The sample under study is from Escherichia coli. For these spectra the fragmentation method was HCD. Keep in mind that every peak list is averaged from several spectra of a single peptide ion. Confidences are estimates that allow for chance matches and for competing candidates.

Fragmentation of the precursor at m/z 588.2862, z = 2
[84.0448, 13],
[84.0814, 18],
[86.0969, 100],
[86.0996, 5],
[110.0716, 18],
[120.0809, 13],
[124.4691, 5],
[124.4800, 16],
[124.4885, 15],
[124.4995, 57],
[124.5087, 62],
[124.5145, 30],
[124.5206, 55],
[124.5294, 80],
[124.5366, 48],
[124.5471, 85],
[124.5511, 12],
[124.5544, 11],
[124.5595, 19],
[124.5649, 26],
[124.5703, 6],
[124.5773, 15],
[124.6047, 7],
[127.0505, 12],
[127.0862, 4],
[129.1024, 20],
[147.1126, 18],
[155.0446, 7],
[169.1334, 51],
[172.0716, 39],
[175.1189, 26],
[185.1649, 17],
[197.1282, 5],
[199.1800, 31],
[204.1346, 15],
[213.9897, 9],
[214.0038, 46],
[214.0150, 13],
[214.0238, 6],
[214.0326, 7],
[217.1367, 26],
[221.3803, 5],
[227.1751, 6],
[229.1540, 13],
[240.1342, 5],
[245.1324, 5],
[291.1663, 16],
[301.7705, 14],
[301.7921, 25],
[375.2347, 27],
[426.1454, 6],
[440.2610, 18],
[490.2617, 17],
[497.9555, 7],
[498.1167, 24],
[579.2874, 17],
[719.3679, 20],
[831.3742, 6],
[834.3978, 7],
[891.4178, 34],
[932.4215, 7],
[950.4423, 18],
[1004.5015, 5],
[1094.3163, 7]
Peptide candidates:
1) GNIGDTQN(deam)SIR [very high]
Mods: deamidation on N8
Chemical formula: C46H78N16O20
Monoisotopic mass: 1174.5578 Da
Explained intensity: 21%
Protein: Protein TraG (traG, P33790)
Location: 870-880
Organism: Escherichia coli
Matched peaks:
- immonium Q-NH3, 84.0448
- immonium L/I, 86.0969
- b2-NH3, 155.0446
- b2, 172.0716
- y1, 175.1189
- y3, 375.2347
- y4, 490.2617
- y6, 719.3679
- y7, 834.3978
- y8, 891.4178
- y9, 1004.5015